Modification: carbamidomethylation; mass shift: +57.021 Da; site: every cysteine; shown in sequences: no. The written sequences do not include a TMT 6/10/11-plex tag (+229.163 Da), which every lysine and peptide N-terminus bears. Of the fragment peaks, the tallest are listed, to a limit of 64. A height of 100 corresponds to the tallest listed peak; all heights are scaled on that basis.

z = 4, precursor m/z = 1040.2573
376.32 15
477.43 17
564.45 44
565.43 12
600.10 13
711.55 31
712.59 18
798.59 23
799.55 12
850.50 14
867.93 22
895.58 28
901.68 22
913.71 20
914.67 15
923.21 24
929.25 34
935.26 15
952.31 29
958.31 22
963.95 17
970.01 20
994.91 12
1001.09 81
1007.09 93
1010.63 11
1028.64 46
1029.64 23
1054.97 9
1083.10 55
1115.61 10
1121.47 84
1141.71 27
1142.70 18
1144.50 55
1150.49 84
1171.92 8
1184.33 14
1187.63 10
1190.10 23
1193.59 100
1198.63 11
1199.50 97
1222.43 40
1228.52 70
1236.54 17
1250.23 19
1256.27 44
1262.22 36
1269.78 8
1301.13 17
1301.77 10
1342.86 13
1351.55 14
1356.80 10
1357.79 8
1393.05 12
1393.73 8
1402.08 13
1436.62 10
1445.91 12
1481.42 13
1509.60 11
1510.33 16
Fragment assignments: 376.32: y1, 477.43: y2, 564.45: y3, 565.43: y3+i, 600.10: b8²⁺, 711.55: y4, 798.59: y5, 799.55: y5+i, 895.58: y6-H2O, 913.71: y6, 914.67: y6+i, 1010.63: y7-H2O, 1028.64: y7, 1029.64: y7+i, 1054.97: b16²⁺, 1141.71: y8, 1142.70: y8+i, 1171.92: b18²⁺, 1236.54: b19²⁺, 1269.78: y9, 1351.55: b21²⁺, 1356.80: y10, 1357.79: y10+i, 1402.08: b22²⁺, 1509.60: b24²⁺
Interpretation: NQIHLFSEPQFQGHSQSFEETTSQIDDSFSTK
Chance of being right: 99%
Elemental formula: C177[13C]8H275N45[15N]2O62
Calculated monoisotopic mass: 4157.0020 Da
Error: -0.5 ppm
Cleavages seen: 15 of 31
Protein match: Beta/gamma crystallin domain-containing protein 1 (CRYBG1, Q9Y4K1)
Protein positions: 1823-1854
Order taken from the database: N1-E8, P9-Q16, S17-F18, E20-T21

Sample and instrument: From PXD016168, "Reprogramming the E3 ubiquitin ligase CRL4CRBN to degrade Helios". Origin (species): Homo sapiens. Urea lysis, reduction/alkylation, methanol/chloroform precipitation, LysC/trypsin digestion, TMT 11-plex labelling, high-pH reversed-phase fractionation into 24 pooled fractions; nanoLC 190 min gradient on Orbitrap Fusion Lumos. enzyme=trypsin. Instrument: Orbitrap Fusion Lumos (fragmentation by CID). Expect fragment mass errors of up to 0.5 m/z.